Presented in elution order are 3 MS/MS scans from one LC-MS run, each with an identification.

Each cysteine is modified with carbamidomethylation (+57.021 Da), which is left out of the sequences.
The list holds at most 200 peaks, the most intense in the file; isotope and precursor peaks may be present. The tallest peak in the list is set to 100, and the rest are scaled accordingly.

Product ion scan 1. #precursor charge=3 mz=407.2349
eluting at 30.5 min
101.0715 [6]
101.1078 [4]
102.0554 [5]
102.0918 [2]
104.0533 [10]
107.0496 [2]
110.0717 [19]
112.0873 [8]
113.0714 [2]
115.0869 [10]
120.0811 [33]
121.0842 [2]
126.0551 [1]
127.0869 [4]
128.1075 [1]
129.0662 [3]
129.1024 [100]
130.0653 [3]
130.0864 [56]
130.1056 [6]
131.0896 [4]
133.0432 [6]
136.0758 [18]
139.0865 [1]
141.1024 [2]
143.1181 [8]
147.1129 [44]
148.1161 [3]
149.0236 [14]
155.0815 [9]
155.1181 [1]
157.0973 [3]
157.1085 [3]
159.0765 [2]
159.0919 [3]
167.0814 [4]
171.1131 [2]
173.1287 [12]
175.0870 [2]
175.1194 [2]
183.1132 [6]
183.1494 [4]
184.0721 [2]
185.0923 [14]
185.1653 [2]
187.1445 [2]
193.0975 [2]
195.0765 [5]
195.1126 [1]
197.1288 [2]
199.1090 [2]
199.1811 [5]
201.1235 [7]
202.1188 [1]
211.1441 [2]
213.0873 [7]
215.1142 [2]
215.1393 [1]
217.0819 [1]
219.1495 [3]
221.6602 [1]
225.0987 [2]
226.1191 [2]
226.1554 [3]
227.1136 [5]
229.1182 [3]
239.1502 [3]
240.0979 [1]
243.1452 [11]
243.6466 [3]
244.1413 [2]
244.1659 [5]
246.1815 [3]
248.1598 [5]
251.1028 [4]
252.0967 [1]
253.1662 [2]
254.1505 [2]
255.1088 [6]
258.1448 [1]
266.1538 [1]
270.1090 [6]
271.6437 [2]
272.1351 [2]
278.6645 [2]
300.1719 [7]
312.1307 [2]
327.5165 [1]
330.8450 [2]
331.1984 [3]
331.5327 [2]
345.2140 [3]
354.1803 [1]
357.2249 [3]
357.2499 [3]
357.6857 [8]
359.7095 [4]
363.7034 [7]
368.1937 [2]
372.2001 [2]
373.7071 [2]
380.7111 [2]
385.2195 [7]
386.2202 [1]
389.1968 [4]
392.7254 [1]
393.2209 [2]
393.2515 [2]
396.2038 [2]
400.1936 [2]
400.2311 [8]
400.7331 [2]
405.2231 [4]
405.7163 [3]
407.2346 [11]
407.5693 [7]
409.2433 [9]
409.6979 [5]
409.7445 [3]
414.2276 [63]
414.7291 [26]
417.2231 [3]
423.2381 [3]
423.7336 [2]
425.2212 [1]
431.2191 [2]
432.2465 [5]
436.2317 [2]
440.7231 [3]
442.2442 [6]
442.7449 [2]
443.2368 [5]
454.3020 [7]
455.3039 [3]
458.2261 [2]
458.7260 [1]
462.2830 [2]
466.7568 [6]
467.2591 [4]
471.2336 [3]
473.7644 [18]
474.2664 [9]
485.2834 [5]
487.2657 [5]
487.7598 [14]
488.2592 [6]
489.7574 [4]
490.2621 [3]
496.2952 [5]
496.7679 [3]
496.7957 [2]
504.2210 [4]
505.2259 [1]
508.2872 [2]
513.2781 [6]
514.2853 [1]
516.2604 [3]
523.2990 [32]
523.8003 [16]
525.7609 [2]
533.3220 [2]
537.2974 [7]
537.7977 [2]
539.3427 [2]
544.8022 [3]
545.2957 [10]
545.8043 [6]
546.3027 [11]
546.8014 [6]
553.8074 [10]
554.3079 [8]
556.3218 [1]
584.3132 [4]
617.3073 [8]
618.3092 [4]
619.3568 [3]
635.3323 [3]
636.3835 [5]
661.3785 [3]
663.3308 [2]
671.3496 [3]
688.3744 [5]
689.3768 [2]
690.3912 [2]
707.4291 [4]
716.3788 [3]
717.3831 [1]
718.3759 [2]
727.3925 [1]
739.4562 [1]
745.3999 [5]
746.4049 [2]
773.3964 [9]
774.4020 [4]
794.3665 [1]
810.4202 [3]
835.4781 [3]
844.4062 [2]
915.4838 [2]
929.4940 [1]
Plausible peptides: {"LDRGAASRFVK": 0.99}
Molecular formula: C53H90N18O15
Calculated monoisotopic mass: 1218.6833 Da
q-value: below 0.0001
Observed mass: 1218.683 Da
Residues the ladder does not order: none
Assignments:
immonium K	101.11
immonium R-NH3	112.09
immonium F	120.08
immonium F isotope	121.08
y1-H2O	129.10
y1-NH3	130.09
y1-H2O isotope	130.11
y1-NH3 isotope	131.09
y1	147.11
y1 isotope	148.12
y3(2+)	197.13
a2	201.12
b2	229.12
y2	246.18
y9(3+)	331.20
y9(3+) isotope	331.53
a3	357.22
b3-NH3	368.19
b3	385.22
b3 isotope	386.22
y3	393.25
DRGA internal	400.19
b8-H2O(2+)	405.22
prec(3+)	407.23
prec(3+) isotope	407.57
b8(2+)	414.23
b8(2+) isotope	414.73
b4	442.24
a5	485.28
b9(2+)	487.76
b9(2+) isotope	488.26
y9(2+)	496.30
y9(2+) isotope	496.80
b5	513.28
b5 isotope	514.29
b10(2+)	537.30
b10(2+) isotope	537.80
y10-H2O(2+)	544.80
y10-NH3(2+)	545.30
y10(2+)	553.81
y10(2+) isotope	554.31
a6	556.32
b6	584.31
y5-NH3	619.36
y5	636.38
b7	671.35
y6-NH3	690.39
b8-NH3	810.42
y8	835.48

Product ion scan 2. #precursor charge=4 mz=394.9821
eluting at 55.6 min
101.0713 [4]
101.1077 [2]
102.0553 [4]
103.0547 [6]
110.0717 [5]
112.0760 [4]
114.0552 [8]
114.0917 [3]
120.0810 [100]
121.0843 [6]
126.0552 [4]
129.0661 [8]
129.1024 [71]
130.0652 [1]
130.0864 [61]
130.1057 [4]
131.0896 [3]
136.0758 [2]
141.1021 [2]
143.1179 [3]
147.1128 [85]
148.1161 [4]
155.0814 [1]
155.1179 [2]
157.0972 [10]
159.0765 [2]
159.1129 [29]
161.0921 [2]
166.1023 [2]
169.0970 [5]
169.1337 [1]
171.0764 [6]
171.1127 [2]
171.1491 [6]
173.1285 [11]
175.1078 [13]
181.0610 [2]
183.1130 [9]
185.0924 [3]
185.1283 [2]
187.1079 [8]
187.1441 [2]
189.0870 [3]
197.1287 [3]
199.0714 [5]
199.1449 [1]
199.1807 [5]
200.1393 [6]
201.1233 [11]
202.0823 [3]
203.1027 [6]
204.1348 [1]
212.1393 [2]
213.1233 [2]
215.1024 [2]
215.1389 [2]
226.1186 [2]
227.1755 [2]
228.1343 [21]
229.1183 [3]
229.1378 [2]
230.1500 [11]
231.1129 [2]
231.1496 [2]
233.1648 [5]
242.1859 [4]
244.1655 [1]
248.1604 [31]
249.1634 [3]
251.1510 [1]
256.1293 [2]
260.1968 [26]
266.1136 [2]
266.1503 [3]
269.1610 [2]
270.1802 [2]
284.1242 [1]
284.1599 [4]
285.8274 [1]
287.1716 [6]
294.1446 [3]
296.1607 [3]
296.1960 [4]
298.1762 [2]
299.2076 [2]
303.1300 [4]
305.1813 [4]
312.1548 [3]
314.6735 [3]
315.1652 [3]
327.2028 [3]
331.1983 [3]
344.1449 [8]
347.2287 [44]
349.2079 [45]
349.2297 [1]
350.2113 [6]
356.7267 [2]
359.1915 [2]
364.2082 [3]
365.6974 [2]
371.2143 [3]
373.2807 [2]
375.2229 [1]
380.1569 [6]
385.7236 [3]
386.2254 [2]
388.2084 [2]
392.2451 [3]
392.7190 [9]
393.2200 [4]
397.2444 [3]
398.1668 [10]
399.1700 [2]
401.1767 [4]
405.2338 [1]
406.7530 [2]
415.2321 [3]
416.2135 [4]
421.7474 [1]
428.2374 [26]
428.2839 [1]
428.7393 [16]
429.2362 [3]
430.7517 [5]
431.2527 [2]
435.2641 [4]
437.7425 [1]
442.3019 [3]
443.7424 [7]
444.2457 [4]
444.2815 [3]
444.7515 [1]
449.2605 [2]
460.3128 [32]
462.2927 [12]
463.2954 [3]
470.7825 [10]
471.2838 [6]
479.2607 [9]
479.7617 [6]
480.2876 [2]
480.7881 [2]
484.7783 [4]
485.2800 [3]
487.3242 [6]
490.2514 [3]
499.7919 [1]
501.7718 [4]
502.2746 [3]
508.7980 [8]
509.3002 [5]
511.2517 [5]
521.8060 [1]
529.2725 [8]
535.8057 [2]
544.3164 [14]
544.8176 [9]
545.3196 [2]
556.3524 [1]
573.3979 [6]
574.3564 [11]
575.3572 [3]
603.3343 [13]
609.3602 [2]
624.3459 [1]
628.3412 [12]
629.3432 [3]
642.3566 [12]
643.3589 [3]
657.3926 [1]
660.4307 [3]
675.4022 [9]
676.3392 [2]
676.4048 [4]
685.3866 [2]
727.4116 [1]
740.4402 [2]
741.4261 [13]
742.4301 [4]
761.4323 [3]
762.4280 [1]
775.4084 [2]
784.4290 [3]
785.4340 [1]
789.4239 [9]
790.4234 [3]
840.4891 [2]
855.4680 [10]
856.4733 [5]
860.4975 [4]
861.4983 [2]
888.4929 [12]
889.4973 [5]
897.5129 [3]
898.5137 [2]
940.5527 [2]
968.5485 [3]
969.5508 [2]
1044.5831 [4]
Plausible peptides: {"AGVVKREDLFITTK": 0.99}
Molecular formula: C71H121N19O21
Calculated monoisotopic mass: 1575.8984 Da
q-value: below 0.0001
Observed mass: 1575.899 Da
Residues the ladder does not order: A1-G2, K5-E7
Assignments:
a2	101.07
immonium K	101.11
immonium E	102.06
immonium F	120.08
immonium F isotope	121.08
b2	129.07
y1-H2O	129.10
y1-NH3	130.09
y1-H2O isotope	130.11
y1-NH3 isotope	131.09
y1	147.11
y1 isotope	148.12
GV internal	157.10
y3-H2O(2+)	166.10
VV-CO internal	171.15
y3(2+)	175.11
TT-H2O internal	185.09
IT-CO internal	187.14
IT-H2O internal	197.13
VV internal	199.14
a3	200.14
DL-CO internal	201.12
TT internal	203.10
IT internal	215.14
b3	228.13
DL internal	229.12
b3 isotope	229.14
y2-H2O	230.15
y2	248.16
y2 isotope	249.16
b8(3+)	285.83
a4	299.21
y5(2+)	305.18
b4	327.20
y3-H2O	331.20
y3	349.21
y3 isotope	350.21
RED internal	401.18
b8(2+)	428.24
b8(2+) isotope	428.74
y4-H2O	444.28
y4	462.29
y4 isotope	463.30
b9(2+)	484.78
b9(2+) isotope	485.28
KRED internal	529.27
y5	609.36
b7	740.44
b8	855.47
b8 isotope	856.47
a9	940.55
b9	968.55
b9 isotope	969.55

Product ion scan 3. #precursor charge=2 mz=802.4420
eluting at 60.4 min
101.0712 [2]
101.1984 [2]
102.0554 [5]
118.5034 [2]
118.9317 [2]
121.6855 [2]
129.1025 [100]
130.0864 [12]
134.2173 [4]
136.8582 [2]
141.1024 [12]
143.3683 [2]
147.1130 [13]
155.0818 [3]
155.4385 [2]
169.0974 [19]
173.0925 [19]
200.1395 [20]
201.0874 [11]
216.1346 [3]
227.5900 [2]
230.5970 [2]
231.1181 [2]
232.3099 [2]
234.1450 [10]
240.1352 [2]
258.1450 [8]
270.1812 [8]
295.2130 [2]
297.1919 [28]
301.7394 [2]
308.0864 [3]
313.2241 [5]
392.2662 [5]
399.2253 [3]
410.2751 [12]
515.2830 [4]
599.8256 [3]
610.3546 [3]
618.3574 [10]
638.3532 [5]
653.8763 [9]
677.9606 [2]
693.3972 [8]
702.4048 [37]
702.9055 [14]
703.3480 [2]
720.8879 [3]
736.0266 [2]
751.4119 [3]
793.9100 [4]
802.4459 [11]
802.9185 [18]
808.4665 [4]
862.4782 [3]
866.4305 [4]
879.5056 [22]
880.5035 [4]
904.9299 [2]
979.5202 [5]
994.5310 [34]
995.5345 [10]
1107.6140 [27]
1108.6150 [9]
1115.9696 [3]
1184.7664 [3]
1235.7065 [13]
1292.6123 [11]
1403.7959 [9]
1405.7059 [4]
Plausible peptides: {"AEPAKIDAFRASLSK": 0.99}
Molecular formula: C71H118N20O22
Calculated monoisotopic mass: 1602.8730 Da
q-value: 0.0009
Observed mass: 1602.869 Da
Residues the ladder does not order: A1-E2, F9-L13
Assignments:
immonium E	102.06
y1-H2O	129.10
y1-NH3	130.09
PA-CO internal	141.10
y1	147.11
PA internal	169.10
a2	173.09
AK internal	200.14
b2	201.09
y2-H2O	216.13
y2	234.15
PAK internal	297.19
AKI internal	313.22
PAKI internal	410.28
b6	610.35
y11(2+)	618.36
y12(2+)	653.88
y13-H2O(2+)	693.40
y13(2+)	702.40
y13(2+) isotope	702.91
prec(2+)	802.45
y7	808.47
y8-NH3	862.48
y8	879.51
y8 isotope	880.50
y9	994.53
y9 isotope	995.53
y10	1107.61
y10 isotope	1108.62
y11	1235.71
y13	1403.80

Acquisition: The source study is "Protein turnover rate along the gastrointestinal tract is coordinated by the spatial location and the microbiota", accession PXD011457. The sample was taken from Mus musculus. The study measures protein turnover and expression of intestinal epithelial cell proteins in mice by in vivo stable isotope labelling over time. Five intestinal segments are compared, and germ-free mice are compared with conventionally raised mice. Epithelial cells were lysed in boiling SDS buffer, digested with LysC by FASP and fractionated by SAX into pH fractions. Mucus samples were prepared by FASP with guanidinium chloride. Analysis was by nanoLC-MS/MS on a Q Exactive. Conditions of this sample: fraction: SAX fraction pH 11. Tandem mass spectra were obtained by HCD.